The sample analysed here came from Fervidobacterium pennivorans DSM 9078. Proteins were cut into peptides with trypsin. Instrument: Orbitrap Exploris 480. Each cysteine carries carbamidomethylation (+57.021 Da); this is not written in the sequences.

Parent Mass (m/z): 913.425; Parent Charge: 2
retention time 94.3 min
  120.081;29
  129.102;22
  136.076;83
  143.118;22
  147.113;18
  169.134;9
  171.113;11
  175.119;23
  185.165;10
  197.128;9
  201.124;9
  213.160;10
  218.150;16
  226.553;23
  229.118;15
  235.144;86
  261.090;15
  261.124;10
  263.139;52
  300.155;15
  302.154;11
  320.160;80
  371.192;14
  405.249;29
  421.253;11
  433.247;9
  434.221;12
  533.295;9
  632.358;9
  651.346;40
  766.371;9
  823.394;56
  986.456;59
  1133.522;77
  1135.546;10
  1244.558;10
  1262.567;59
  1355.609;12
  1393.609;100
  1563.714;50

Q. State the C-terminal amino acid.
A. R, arginine.

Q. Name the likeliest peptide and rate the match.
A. {"YVGIMEFYGDTEFVR": "near certain"}

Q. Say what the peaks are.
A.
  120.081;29 imm(F)
  129.102;22 ?
  136.076;83 imm(Y)
  143.118;22 GI-28 internal
  147.113;18 ?
  169.134;9 ?
  171.113;11 GI internal
  175.119;23 y1
  185.165;10 ?
  197.128;9 ?
  201.124;9 ?
  213.160;10 ?
  218.150;16 ?
  226.553;23 ?
  229.118;15 ?
  235.144;86 a2
  261.090;15 ME internal
  261.124;10 ?
  263.139;52 b2
  300.155;15 ?
  302.154;11 GIM internal
  320.160;80 b3
  371.192;14 ?
  405.249;29 a4
  421.253;11 y3
  433.247;9 b4
  434.221;12 ?
  533.295;9 ?
  632.358;9 ?
  651.346;40 y5
  766.371;9 y6
  823.394;56 y7
  986.456;59 y8
  1133.522;77 y9
  1135.546;10 ?
  1244.558;10 y10-18
  1262.567;59 y10
  1355.609;12 ?
  1393.609;100 y11
  1563.714;50 y13